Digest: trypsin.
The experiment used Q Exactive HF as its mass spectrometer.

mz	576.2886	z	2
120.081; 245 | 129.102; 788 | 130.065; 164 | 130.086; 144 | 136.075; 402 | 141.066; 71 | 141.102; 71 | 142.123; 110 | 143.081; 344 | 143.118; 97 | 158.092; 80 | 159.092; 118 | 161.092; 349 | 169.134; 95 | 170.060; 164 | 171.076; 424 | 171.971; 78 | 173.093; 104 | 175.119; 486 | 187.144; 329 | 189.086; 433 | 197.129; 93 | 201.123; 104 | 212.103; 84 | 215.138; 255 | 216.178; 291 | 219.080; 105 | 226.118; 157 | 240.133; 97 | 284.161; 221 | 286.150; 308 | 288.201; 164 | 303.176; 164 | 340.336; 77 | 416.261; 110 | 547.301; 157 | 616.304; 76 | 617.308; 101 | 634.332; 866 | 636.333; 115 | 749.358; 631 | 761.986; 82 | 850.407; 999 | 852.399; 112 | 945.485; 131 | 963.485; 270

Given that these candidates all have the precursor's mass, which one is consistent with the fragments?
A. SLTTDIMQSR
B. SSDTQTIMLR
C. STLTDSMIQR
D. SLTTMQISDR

Candidate C. Matches among the b and y ions: 5 for A, 2 for B, 9 for C and 4 for D.

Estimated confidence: confident, 99%
Ions assigned: 850.41 = y7+ | 634.33 = y5+ | 749.36 = y6+ | 175.12 = y1+ | 189.09 = b2+ | 171.08 = b2-H2O+ | 161.09 = a2+ | 187.14 = internal TL-CO | 286.15 = y2-NH3+ | 963.49 = y8+ | 215.14 = internal TL | 284.16 = b3-H2O+ | 303.18 = y2+ | 547.30 = y4+ | 945.49 = y8-H2O+ | 416.26 = y3+ | 219.08 = internal SM | 617.31 = y5-NH3+ | 197.13 = internal TL-H2O | 158.09 = y1-NH3+